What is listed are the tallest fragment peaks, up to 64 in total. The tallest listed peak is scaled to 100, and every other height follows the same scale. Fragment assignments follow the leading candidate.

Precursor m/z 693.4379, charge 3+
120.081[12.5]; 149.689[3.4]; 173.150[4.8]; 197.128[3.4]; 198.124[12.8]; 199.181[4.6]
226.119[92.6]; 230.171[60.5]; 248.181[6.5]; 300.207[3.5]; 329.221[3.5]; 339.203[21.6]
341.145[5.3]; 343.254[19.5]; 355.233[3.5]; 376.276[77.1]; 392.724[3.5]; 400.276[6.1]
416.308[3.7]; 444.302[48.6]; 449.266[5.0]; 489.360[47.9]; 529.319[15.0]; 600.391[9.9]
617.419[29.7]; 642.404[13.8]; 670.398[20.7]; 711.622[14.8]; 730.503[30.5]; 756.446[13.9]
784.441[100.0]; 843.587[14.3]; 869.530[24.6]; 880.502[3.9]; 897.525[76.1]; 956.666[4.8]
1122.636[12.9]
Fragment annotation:
  376.28 y1 +K(+229.16)
  489.36 y2 +L
  617.42 y3 +Q
  730.50 y4 +L
  843.59 y5 +L
  956.67 y6 +I
  343.25 b1 +(+229.16)-I
  444.30 b2 +T
  670.40 b4 +PE
  784.44 b5 +N
  897.53 b6 +L
  1122.64 b8 +PQ
  600.39 y3-NH3
  880.50 b6-NH3
  416.31 a2
  642.40 a4
  756.45 a5
  869.53 a6
  198.12 PQ-CO internal
  226.12 PQ internal
  339.20 LPQ internal
  341.15 PEN internal
  355.23 QIL internal
  230.17 whole tag
Match: (+229.16)-ITPENLPQILLQLK(+229.16) - high, 99%
Mods: a TMT 6/10/11-plex tag on the N-terminus and a TMT 6/10/11-plex tag on K14 | Calculated mass: 2077.2917 Da | Matched intensity: 90% | Order not fixed by the main ion series: P3-E4, P7-Q8

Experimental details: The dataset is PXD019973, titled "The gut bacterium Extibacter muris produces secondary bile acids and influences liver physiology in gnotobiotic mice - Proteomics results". The sample analysed here came from Mus musculus. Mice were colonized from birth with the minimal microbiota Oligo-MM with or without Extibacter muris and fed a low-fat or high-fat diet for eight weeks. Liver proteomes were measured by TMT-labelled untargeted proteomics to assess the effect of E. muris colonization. Proteolysis was carried out with trypsin. The instrument was Q Exactive HF.